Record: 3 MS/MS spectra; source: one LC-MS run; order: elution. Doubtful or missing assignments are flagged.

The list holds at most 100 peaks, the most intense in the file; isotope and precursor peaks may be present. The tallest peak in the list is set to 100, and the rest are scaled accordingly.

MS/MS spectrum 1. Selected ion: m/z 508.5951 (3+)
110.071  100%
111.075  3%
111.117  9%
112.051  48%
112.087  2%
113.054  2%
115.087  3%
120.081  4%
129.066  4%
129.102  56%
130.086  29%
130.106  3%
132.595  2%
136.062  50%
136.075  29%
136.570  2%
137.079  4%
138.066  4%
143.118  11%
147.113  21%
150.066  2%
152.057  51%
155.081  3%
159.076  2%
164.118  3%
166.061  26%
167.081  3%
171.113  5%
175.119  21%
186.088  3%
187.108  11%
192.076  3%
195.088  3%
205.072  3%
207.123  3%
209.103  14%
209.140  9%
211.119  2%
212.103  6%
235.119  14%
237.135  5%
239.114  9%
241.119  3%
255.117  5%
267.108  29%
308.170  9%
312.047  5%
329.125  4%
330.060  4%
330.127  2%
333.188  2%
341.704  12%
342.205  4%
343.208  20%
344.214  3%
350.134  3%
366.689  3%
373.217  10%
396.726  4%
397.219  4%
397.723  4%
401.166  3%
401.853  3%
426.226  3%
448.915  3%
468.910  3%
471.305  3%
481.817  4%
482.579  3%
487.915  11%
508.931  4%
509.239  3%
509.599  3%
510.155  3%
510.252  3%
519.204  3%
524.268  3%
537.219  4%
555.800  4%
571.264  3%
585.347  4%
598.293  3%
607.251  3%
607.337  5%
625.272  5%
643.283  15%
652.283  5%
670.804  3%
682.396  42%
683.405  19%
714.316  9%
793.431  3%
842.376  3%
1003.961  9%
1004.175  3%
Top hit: (+27.99)-THFGTAAQPNKPAR, 80%
Fragment annotation:
mz,ion
175.119,y1 +R
343.208,y3 +PA
471.305,y4 +K
585.347,y5 +N
682.396,y6 +P
341.704,y6++
555.800,y11++
267.108,b2 +(+27.99)-TH
643.283,b6
714.316,b7 +A
842.376,b8 +Q
333.188,y6-NH3++
793.431,y7-NH3
397.219,y7-NH3++
625.272,b6-H2O
239.114,a2
110.071,Imm-H
112.087,Imm-R-NH3
120.081,Imm-F
111.075,Imm-H iso1
342.205,y6++ iso1
344.214,y3 iso1
397.723,y7-NH3++ iso1
683.405,y6 iso1

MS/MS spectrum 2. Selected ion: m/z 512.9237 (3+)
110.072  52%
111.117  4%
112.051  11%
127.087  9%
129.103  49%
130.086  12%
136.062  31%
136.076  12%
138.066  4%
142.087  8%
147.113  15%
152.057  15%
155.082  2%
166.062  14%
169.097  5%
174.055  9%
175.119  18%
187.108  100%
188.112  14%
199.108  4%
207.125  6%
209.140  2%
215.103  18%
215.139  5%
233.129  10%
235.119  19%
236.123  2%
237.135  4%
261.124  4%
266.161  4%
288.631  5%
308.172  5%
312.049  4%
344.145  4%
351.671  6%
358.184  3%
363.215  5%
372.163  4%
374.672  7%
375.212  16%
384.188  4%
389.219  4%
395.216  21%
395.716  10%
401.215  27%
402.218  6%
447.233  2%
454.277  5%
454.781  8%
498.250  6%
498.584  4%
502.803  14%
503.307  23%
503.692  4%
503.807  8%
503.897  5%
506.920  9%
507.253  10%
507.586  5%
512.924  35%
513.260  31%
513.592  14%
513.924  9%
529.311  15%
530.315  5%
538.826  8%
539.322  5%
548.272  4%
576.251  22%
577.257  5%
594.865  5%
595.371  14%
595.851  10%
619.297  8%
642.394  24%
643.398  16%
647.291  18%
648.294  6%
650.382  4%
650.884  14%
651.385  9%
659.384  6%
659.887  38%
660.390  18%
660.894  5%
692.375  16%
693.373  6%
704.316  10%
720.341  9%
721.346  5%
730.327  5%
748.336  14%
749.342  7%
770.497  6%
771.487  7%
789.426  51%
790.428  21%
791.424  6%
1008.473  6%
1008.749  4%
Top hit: RSGGW(+31.99)ATPYKPER, 90%
Fragment annotation:
mz,ion
175.119,y1 +R
401.215,y3 +PE
529.311,y4 +K
692.375,y5 +Y
789.426,y6 +P
395.216,y6++
358.184,b4
576.251,b5 +W(+31.99)
288.631,b5++
647.291,b6 +A
748.336,b7 +T
374.672,b7++
384.188,y3-NH3
730.327,b7-H2O
619.297,a6
720.341,a7
506.920,precursor-H2O+++
507.253,precursor-NH3+++
512.924,precursor+++
389.219,int(PYK)
136.076,Imm-Y
395.716,y6++ iso1
402.218,y3 iso1
507.586,precursor-NH3+++ iso1
513.260,precursor+++ iso1
513.592,precursor+++ iso2
513.924,precursor+++ iso3
530.315,y4 iso1
577.257,b5 iso1
648.294,b6 iso1
693.373,y5 iso1
721.346,a7 iso1
749.342,b7 iso1
790.428,y6 iso1
791.424,y6 iso2

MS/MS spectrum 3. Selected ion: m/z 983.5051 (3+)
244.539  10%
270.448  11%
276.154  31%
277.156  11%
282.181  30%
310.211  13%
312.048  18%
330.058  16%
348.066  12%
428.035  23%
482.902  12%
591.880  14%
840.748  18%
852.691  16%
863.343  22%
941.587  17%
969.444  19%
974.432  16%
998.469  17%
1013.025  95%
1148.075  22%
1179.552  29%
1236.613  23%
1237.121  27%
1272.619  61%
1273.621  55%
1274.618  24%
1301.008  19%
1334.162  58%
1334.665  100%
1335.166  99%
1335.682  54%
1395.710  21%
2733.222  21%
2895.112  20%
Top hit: APIPVLPTVHYNM(+15.99)GGIPTNYHGEVVT(+27.99)K, 30%; alternatively APIPVLPTVHYNM(+15.99)GGIPTNYHGEVVTK(+27.99), 10%
Fragment annotation (top candidate):
mz,ion
276.154,y2 +T(+27.99)K
1272.619,y11
1179.552,y21++
1334.162,y24++ +PVL
282.181,b3 +API
310.211,int(IPV)
277.156,y2 iso1
1273.621,y11 iso1
1274.618,y11 iso2
1334.665,y24++ iso1
1335.166,y24++ iso2

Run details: Derived from Caulobacter vibrioides NA1000. Experimental condition: strain: NA1000; material: cells; genotype: wild type; time: exponential phase; medium: PYE; extract: SCX fraction, IMAC phosphopeptide enrichment. The digest was prepared with trypsin. Recorded with HCD fragmentation (instrument: Q Exactive).